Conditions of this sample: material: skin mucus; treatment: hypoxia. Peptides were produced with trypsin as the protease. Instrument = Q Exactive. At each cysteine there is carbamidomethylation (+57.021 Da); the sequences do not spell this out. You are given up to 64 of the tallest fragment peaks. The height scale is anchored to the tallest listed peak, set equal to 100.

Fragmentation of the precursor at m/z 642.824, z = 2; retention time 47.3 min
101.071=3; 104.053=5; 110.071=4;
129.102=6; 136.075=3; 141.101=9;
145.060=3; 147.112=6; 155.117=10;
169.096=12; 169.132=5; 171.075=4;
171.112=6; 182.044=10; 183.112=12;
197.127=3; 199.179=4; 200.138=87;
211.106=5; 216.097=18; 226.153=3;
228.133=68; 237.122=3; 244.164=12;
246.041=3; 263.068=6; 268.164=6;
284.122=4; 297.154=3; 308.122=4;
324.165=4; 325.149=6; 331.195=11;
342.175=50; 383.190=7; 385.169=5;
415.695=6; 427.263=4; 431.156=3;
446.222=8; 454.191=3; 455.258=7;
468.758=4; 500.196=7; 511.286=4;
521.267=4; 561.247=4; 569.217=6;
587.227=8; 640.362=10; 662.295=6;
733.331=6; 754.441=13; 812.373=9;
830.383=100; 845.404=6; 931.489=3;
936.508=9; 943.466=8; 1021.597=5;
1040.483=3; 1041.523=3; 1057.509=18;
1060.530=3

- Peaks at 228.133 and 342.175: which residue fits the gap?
  The residue mass of asparagine (N) is 114.043, which matches the gap of 114.042.

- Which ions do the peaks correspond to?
  y1 at 147.112 | y2 at 244.164 | y3 at 331.195 | y4 at 446.222 | y5 at 561.247 | y6 at 662.295 | y7 at 733.331 | y8 at 830.383 | y8++ at 415.695 | y9 at 943.466 | y10 at 1057.509 | b2 at 228.133 | b3 at 342.175 | b4 at 455.258 | y1-H2O at 129.102 | y2-H2O at 226.153 | y8-H2O at 812.373 | y10-NH3 at 1040.483 | b2-NH3 at 211.106 | b3-H2O at 324.165 | b3-NH3 at 325.149 | a2 at 200.138 | a4 at 427.263 | internal PA-CO at 141.101 | internal PA at 169.096 | internal PATD at 385.169 | internal PATDD at 500.196 | internal PATDDS at 587.227

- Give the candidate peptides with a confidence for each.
  NINIPATDDSPK (confident, 99%)

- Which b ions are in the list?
  b2, b3 and b4.

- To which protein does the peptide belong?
  Alanine--tRNA ligase (AARS, A0A671VHR4), residues 483 to 494.